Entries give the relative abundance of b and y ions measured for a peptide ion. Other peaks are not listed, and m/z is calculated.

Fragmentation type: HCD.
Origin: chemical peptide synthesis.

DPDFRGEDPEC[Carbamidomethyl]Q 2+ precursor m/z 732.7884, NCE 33
147.0764 Th / 64 = y1
213.0870 Th / 13 = b2
307.1071 Th / 100 = y2
328.1139 Th / 16 = b3
409.1774 Th / 5 = b7^2+
436.1497 Th / 2 = y3
466.6909 Th / 9 = b8^2+
475.1823 Th / 2 = b4
515.2172 Th / 14 = b9^2+
533.2025 Th / 26 = y4
579.7385 Th / 8 = b10^2+
631.2834 Th / 5 = b5
648.2294 Th / 2 = y5
659.7538 Th / 2 = b11^2+
688.3049 Th / 1 = b6
817.3475 Th / 63 = b7
932.3745 Th / 60 = b8
990.3945 Th / 3 = y8
1029.4272 Th / 3 = b9
1137.4629 Th / 2 = y9
1158.4698 Th / 23 = b10
1252.4899 Th / 2 = y10
1318.5005 Th / 2 = b11

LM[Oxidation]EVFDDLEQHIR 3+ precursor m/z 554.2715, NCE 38
175.1190 Th / 75 = y1
213.1346 Th / 11 = y3^2+
261.1267 Th / 51 = b2
288.2030 Th / 47 = y2
341.6852 Th / 9 = y5^2+
390.1693 Th / 33 = b3
398.2272 Th / 20 = y6^2+
425.2619 Th / 70 = y3
455.7407 Th / 15 = y7^2+
489.2378 Th / 12 = b4
513.2542 Th / 14 = y8^2+
553.3205 Th / 92 = y4
586.7884 Th / 30 = y9^2+
682.3631 Th / 100 = y5
795.4471 Th / 40 = y6
910.4741 Th / 48 = y7
1025.5011 Th / 65 = y8
1172.5695 Th / 70 = y9
1271.6378 Th / 6 = y10

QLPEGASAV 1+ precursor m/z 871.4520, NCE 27
189.1234 Th / 1 = y2
242.1499 Th / 3 = b2
276.1554 Th / 1 = y3
339.2027 Th / 1 = b3
404.2140 Th / 2 = y5
468.2453 Th / 3 = b4
525.2667 Th / 1 = b5
533.2566 Th / 1 = y6
596.3038 Th / 9 = b6
630.3093 Th / 100 = y7
683.3359 Th / 4 = b7
743.3934 Th / 2 = y8
754.3730 Th / 8 = b8

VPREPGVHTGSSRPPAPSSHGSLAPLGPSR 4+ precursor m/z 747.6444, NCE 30
175.1190 Th / 7 = y1
313.6847 Th / 14 = y6^2+
353.2296 Th / 4 = b3
359.2037 Th / 3 = y3
416.2252 Th / 13 = y4
436.7405 Th / 25 = b8^2+
482.2722 Th / 11 = b4
487.2643 Th / 17 = b9^2+
515.7751 Th / 5 = b10^2+
529.3093 Th / 7 = y5
546.3015 Th / 19 = y11^2+
589.8174 Th / 4 = y12^2+
603.9833 Th / 3 = b18^3+
626.3621 Th / 100 = y6
632.9940 Th / 11 = b19^3+
633.3335 Th / 12 = y13^2+
636.3464 Th / 5 = b6
672.3521 Th / 2 = y21^3+
678.6803 Th / 27 = b20^3+
680.8577 Th / 12 = b13^2+
681.8599 Th / 8 = y14^2+
697.3992 Th / 46 = y7
697.6875 Th / 38 = b21^3+
706.0347 Th / 3 = y22^3+
717.3784 Th / 11 = y15^2+
726.6981 Th / 63 = b22^3+
735.4148 Th / 30 = b7
751.7209 Th / 14 = y23^3+
764.3928 Th / 34 = b23^3+
788.0719 Th / 60 = b24^3+
810.4832 Th / 18 = y8
813.4290 Th / 12 = b16^2+
814.4312 Th / 11 = y17^2+
836.1018 Th / 9 = y26^3+
892.4818 Th / 4 = y18^2+
897.5153 Th / 18 = y9
905.4714 Th / 7 = b18^2+
935.9977 Th / 5 = y19^2+
948.9874 Th / 23 = b19^2+
954.5367 Th / 46 = y10
979.5137 Th / 4 = y20^2+
1008.0245 Th / 20 = y21^2+
1058.5483 Th / 28 = y22^2+
1181.6041 Th / 5 = b24^2+

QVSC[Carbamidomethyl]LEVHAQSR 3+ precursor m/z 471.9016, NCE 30
175.1190 Th / 14 = y1
228.1343 Th / 10 = b2
262.1510 Th / 48 = y2
299.6564 Th / 71 = y5^2+
315.1663 Th / 5 = b3
349.1906 Th / 38 = y6^2+
390.2096 Th / 24 = y3
413.7119 Th / 34 = y7^2+
461.2467 Th / 100 = y4
470.2540 Th / 75 = y8^2+
550.2693 Th / 44 = y9^2+
593.7853 Th / 100 = y10^2+
598.3056 Th / 86 = y5
643.3195 Th / 11 = y11^2+
697.3740 Th / 40 = y6
826.4166 Th / 36 = y7
939.5007 Th / 23 = y8

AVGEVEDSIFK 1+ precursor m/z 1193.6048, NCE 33
147.1128 Th / 13 = y1
171.1128 Th / 14 = b2
228.1343 Th / 14 = b3
294.1812 Th / 64 = y2
357.1768 Th / 70 = b4
407.2653 Th / 14 = y3
456.2453 Th / 28 = b5
494.2973 Th / 100 = y4
585.2878 Th / 25 = b6
609.3243 Th / 57 = y5
700.3148 Th / 22 = b7
738.3668 Th / 44 = y6
787.3469 Th / 45 = b8
837.4352 Th / 35 = y7
900.4309 Th / 15 = b9
1023.4993 Th / 32 = y9

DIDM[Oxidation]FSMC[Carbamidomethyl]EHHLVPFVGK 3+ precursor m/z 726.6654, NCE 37
147.1128 Th / 24 = y1
204.1343 Th / 58 = y2
229.1183 Th / 33 = b2
303.2027 Th / 44 = y3
344.1452 Th / 30 = b3
448.7713 Th / 3 = y8^2+
450.2711 Th / 11 = y4
491.1806 Th / 2 = b4
517.3007 Th / 2 = y9^2+
547.3239 Th / 100 = y5
646.3923 Th / 13 = y6
661.8373 Th / 3 = y11^2+
759.4763 Th / 7 = y7
770.8736 Th / 11 = y13^2+
844.4078 Th / 8 = y14^2+
896.5353 Th / 7 = y8

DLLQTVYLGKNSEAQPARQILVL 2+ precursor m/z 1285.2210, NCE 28
229.1183 Th / 14 = b2
342.2024 Th / 17 = b3
470.2609 Th / 16 = b4
571.3086 Th / 29 = b5
585.3970 Th / 2 = y5
670.3770 Th / 34 = b6
741.4981 Th / 11 = y6
812.4625 Th / 3 = y15^2+
833.4404 Th / 34 = b7
869.0045 Th / 3 = y16^2+
909.5880 Th / 77 = y8
946.5244 Th / 20 = b8
950.5362 Th / 20 = y17^2+
993.0262 Th / 8 = b18^2+
1000.0704 Th / 13 = y18^2+
1003.5459 Th / 7 = b9
1037.6466 Th / 15 = y9
1050.5942 Th / 21 = y19^2+
1057.0554 Th / 17 = b19^2+
1108.6837 Th / 19 = y10
1113.5975 Th / 57 = b20^2+
1114.6235 Th / 26 = y20^2+
1170.1395 Th / 70 = b21^2+
1171.1655 Th / 19 = y21^2+
1219.6737 Th / 100 = b22^2+
1227.7075 Th / 26 = y22^2+
1237.7263 Th / 5 = y11
1245.6837 Th / 8 = b11
1324.7583 Th / 8 = y12
1332.7158 Th / 2 = b12
1438.8013 Th / 10 = y13
1623.9177 Th / 2 = y15

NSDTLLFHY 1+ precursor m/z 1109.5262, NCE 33
182.0812 Th / 1 = y1
202.0822 Th / 8 = b2
317.1092 Th / 7 = b3
319.1401 Th / 100 = y2
418.1569 Th / 29 = b4
466.2085 Th / 48 = y3
531.2409 Th / 29 = b5
579.2925 Th / 16 = y4
644.3250 Th / 21 = b6
692.3766 Th / 6 = y5
791.3934 Th / 8 = b7
793.4243 Th / 8 = y6
908.4512 Th / 3 = y7
928.4523 Th / 14 = b8
995.4833 Th / 2 = y8

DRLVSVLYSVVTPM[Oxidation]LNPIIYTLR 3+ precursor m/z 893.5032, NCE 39
175.1190 Th / 100 = y1
288.2030 Th / 19 = y2
389.2507 Th / 14 = y3
438.2711 Th / 25 = y7^2+
484.2878 Th / 15 = b4
571.3198 Th / 14 = b5
616.3559 Th / 13 = b11^2+
665.3981 Th / 19 = y5
670.3882 Th / 45 = b6
783.4723 Th / 43 = b7
875.5349 Th / 94 = y7
946.5356 Th / 17 = b8
989.5778 Th / 37 = y8
1033.5676 Th / 21 = b9
1102.6619 Th / 25 = y9
1132.6361 Th / 20 = b10
1231.7045 Th / 19 = b11

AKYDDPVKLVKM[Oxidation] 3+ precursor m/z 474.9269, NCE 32
166.0532 Th / 66 = y1
200.1394 Th / 29 = b2
253.6540 Th / 1 = y4^2+
294.1482 Th / 52 = y2
297.1319 Th / 3 = b5^2+
317.7014 Th / 11 = y5^2+
345.6583 Th / 3 = b6^2+
363.2027 Th / 10 = b3
367.2357 Th / 4 = y6^2+
393.2166 Th / 23 = y3
415.7621 Th / 100 = y7^2+
473.2755 Th / 27 = y8^2+
478.2296 Th / 11 = b4
506.3007 Th / 34 = y4
515.7820 Th / 2 = b9^2+
530.7890 Th / 19 = y9^2+
593.2566 Th / 53 = b5
612.3207 Th / 84 = y10^2+
634.3956 Th / 59 = y5
676.3682 Th / 6 = y11^2+
690.3093 Th / 7 = b6
733.4641 Th / 14 = y6
789.3777 Th / 10 = b7
830.5168 Th / 23 = y7
917.4727 Th / 2 = b8
945.5438 Th / 8 = y8
1030.5568 Th / 1 = b9
1060.5707 Th / 5 = y9
1129.6252 Th / 2 = b10